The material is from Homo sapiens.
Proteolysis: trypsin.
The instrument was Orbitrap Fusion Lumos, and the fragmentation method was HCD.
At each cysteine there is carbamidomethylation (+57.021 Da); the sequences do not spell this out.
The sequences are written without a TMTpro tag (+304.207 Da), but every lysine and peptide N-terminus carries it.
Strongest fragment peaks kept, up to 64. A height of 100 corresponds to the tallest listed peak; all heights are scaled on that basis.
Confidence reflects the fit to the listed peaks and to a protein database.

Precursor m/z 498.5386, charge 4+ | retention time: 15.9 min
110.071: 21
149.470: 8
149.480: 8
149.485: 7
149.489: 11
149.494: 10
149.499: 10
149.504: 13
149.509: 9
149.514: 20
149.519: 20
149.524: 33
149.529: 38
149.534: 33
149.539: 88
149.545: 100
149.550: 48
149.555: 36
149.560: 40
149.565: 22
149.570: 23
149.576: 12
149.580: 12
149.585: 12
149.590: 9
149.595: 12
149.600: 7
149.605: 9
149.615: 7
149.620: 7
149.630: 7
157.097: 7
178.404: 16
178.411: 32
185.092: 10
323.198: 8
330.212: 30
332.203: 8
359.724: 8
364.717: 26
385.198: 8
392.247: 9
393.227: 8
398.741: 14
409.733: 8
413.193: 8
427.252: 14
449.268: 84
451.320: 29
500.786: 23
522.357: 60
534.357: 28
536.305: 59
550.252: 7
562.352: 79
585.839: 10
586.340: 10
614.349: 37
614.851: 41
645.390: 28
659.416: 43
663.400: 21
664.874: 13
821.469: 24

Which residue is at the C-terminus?
Lysine, symbol K.

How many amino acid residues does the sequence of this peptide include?
A total of 14 residues.

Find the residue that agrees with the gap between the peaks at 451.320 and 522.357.
Spacing 71.037 -> alanine (A), residue mass 71.037.

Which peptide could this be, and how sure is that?
SGLTTGVAFGHHAK - firm

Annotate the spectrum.
449.27 is b2, 562.35 is b3, 522.36 is y2, 536.31 is y7++, 659.42 is y3, 614.85 is y9++ M+1, 614.35 is y9++, 330.21 is y3++, 451.32 is y1, 534.36 is a3, 645.39 is b4-H2O, 821.47 is b6, 500.79 is y6++, 663.40 is b4, 110.07 is immonium H, 427.25 is y5++, 398.74 is y4++, 664.87 is y10++, 586.34 is y8++ M+1, 585.84 is y8++, 392.25 is b1, 413.19 is internal-AFGH, 157.10 is internal-GV

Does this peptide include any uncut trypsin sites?
No, none.

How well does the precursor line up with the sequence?
The calculated m/z equals 498.5384; accordingly, the error equals +0.4 ppm.

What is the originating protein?
Pre-mRNA-processing factor 19 (PRPF19, Q9UMS4), residues 475 to 488.